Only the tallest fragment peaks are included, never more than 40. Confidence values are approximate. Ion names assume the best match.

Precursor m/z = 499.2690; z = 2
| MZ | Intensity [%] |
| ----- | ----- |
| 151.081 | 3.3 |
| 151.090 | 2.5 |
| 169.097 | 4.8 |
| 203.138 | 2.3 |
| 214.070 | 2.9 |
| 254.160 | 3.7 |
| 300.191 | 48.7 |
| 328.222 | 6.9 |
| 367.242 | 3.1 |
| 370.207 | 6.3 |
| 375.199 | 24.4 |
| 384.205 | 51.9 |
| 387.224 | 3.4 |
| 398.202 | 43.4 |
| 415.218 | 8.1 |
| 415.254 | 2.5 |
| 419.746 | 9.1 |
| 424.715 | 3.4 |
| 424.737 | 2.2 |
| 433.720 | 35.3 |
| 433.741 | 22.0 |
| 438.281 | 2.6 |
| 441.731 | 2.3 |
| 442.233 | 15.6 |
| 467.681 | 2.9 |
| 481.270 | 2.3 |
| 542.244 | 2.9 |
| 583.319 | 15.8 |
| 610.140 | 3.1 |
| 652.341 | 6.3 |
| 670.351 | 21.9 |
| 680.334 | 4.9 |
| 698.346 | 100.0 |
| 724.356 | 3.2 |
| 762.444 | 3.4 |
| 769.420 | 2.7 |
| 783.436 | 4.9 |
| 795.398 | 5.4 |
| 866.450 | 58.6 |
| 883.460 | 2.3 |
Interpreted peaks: 203.14 y2 +AL | 300.19 y3 +P | 415.22 y4 +D | 254.16 b2 +RP | 583.32 b5 +DTL | 698.35 b6 +D | 795.40 b7 +P | 398.20 b7^2 | 433.72 b8^2 +A | 680.33 b6-H2O | 424.72 b8-H2O^2 | 169.10 int PA | 542.24 int PDTLD
Possible identities:
* RPDTLDPAL (prob. 99%)
Modifications: none; Chemical formula: C43H72N12O15; Mass error: -0.6 ppm; Backbone bonds with an ion: 5 of 8; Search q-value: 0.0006; Neutral mass: 996.523 Da
Likely also present: RPITDSPVL [z=2] - 328.22 y3 | 367.24 b3 | 415.25 y4 | 670.35 b6

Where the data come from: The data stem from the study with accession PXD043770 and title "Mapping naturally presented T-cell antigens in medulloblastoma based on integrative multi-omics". The biological source of the sample is Homo sapiens. Sample details: material: brain tumor tissue; clinical group: medulloblastoma; extract: HLA class I immunoprecipitation (W6/32). Take into account that no protease digestion was applied to these peptides. Note that the data were acquired on Orbitrap Fusion Lumos with CID fragmentation.